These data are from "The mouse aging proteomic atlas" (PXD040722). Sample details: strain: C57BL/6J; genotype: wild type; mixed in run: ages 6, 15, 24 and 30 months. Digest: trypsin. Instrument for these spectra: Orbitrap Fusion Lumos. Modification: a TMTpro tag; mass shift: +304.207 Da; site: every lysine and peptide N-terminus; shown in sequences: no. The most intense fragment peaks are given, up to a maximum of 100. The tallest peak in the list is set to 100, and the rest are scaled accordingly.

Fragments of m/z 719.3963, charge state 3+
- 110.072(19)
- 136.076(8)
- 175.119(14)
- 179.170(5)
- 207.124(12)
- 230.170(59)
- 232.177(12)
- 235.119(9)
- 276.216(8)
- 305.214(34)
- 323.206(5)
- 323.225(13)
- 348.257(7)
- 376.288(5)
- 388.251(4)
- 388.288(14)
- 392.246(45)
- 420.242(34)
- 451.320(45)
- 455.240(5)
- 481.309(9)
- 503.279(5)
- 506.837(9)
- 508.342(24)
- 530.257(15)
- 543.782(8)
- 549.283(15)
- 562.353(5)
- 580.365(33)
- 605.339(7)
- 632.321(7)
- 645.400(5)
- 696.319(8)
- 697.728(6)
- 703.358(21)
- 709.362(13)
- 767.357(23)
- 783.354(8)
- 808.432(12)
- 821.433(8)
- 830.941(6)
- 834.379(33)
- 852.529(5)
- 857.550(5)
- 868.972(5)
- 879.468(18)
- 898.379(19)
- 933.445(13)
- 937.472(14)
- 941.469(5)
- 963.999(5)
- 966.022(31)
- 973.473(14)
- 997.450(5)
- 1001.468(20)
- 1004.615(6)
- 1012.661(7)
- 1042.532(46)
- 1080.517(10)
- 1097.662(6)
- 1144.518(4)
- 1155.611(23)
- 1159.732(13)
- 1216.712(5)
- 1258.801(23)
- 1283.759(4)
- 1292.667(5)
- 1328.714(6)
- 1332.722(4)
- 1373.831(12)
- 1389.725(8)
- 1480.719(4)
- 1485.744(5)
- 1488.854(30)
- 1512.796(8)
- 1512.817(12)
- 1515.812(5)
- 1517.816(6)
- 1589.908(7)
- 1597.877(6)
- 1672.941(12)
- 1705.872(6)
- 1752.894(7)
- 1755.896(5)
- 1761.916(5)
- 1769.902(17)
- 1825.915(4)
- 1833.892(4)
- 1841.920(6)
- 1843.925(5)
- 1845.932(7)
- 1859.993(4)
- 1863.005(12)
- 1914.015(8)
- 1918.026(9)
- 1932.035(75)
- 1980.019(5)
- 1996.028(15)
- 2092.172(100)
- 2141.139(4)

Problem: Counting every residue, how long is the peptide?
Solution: Number of residues: 10.

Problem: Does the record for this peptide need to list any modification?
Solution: Yes, it has oxidation on M2.

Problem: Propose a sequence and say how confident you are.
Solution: DM(+15.99)TDDVFKEK, very high, 99%

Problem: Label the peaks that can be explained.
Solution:
whole tag: 305.214
a1: 392.246
b1: 420.242
y1: 451.320
b2-CH4SO: 503.279
y3^2: 506.837
y2-H2O: 562.353
y2: 580.365
b4: 783.354
b5-CH4SO: 834.379
y9^2: 868.972
b5: 898.379
b6-CH4SO: 933.445
b6: 997.450
y3: 1012.661
b7-CH4SO: 1080.517
b7: 1144.518
y4: 1159.732
y5: 1258.801
y6: 1373.831
y7: 1488.854
b8-CH4SO: 1512.817
y8: 1589.908
y9-CH4SO: 1672.941
b9: 1705.872

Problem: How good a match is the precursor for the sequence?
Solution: Theoretical m/z = 719.3957, thus error = +0.8 ppm.

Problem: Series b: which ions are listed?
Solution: b1, b4, b5, b6, b7 and b9.

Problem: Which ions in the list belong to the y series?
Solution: y1, y2, y3, y4, y5, y6, y7, y8 and y9.